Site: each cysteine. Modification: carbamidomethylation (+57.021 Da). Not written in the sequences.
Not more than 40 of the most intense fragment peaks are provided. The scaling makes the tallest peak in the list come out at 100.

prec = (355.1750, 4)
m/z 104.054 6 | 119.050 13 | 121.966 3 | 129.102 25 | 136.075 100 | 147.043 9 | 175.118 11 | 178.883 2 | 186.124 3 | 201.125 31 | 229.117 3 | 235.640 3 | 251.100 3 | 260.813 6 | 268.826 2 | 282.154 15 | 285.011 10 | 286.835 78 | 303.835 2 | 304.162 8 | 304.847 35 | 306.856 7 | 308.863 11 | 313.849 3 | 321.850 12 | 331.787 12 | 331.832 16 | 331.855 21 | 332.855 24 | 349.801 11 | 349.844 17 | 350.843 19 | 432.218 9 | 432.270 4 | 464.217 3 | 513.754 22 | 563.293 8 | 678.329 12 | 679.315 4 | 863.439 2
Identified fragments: 175.118 [y(1)]; 304.162 [y(2)]; 563.293 [y(4)]; 282.154 [y(4)^2]; 678.329 [y(5)]; 863.439 [y(7)]; 432.218 [y(7)^2]; 513.754 [y(8)^2]; 251.100 [a(2)]; 104.054 [imm(M)]; 136.075 [imm(Y)]
Best match: YDLYGKDMKER
P(correct): 99%
Elemental formula: C62H96N16O20S | Precursor error: +0.1 ppm | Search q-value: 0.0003 | Order not fixed by the main ion series: Y1-L3, G5-K6, M8-K9

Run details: The sample comes from Rattus norvegicus. The study examines how the pesticide and mitochondrial complex I inhibitor tebufenpyrad affects liver cells using proteomics. Primary rat hepatocytes were exposed for 24 hours to tebufenpyrad or a DMSO solvent control in triplicate, and both cell lysates and culture media (secretome) were analysed. Protein digestion was performed with trypsin. Spectra from Q Exactive.